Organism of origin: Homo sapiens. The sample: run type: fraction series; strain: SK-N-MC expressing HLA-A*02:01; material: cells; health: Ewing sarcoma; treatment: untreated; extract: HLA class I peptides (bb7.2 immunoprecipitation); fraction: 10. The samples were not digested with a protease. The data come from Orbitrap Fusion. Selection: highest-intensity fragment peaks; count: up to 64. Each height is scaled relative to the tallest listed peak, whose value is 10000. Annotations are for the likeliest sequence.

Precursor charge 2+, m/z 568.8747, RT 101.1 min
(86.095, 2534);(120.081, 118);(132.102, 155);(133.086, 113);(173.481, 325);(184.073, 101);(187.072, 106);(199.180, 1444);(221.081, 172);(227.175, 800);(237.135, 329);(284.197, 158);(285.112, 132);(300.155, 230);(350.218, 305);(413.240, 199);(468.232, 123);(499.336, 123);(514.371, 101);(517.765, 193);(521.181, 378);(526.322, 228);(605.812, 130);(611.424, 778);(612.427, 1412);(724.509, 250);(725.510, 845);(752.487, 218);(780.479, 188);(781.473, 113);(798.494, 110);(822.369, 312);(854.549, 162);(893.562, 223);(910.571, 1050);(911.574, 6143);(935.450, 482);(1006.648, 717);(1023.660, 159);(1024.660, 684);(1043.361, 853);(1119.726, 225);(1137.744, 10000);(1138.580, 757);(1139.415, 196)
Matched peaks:
132.102 y1 +L
514.371 y4 +RLL
611.424 y5 +P
724.509 y6 +L
910.571 y8 +GE
1023.660 y9 +L
227.175 b2 +LL
284.197 b3 +G
413.240 b4 +E
526.322 b5 +L
199.180 a2
300.155 int LGE
86.095 Imm-L/I
ID: LLGELPRLLL
Match probability: 99%
Modifications: none; Calculated monoisotopic mass: 1135.7329 Da; Precursor mass error: +1.7 ppm; Share of listed intensity explained: 24%; Bond coverage: 7 of 9; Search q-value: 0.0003; Source protein: Complement decay-accelerating factor (CD55, P08174); Species: Homo sapiens; Observed mass: 1135.735 Da; Stretches of unproven order: R7-L9